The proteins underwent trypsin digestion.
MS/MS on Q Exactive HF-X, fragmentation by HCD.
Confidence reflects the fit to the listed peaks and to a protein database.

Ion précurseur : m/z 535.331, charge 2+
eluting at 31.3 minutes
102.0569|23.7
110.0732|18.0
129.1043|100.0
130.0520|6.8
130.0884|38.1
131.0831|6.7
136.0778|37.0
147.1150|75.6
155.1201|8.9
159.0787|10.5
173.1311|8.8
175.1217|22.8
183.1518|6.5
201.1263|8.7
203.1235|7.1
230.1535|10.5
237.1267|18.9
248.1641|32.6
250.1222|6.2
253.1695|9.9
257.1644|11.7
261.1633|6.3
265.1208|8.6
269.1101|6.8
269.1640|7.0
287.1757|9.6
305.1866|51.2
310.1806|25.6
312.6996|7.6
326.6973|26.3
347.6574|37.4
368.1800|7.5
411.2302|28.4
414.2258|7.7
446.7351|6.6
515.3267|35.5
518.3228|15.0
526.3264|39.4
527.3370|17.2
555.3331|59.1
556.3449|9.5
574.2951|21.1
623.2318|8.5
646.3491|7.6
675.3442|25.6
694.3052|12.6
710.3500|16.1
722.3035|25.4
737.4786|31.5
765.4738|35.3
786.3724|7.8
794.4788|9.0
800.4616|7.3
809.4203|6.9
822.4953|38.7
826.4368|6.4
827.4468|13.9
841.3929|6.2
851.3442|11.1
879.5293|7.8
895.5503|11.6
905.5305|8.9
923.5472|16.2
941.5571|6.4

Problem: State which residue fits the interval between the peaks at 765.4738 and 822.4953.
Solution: The interval measures 57.0215 and matches glycine (G), residue mass 57.0215.

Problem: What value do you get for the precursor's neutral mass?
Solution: (m/z − 1.00728) × 2 = 1068.647 Da.

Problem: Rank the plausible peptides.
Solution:
#1 LREGVPIGTK - firm

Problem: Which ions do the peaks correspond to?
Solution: y1-H2O (129.1043), y1 (147.1150), b5 (555.3331), y3 (305.1866), parent-H2O++ (526.3264), b8 (822.4953), y1-NH3 (130.0884), y5 (515.3267), b7 (765.4738), y2 (248.1641), a7 (737.4786), b6++ (326.6973), imm(E) (102.0569), a5 (527.3370), b9 (923.5472), a9 (895.5503), internal-GT (159.0787), y2-H2O (230.1535), b2-NH3 (253.1695), y3-H2O (287.1757), b9-H2O (905.5305), y8 (800.4616), b5-H2O++ (269.1640), internal-GT-CO (131.0831)

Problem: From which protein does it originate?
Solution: Large ribosomal subunit protein uL5 (rplE, A0A1D2KUG4, Brochothrix thermosphacta), residues 79 to 88.

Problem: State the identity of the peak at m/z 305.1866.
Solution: The annotation at m/z 305.1866 is y3, which stands for the last 3 residues (GTK), charge 1+.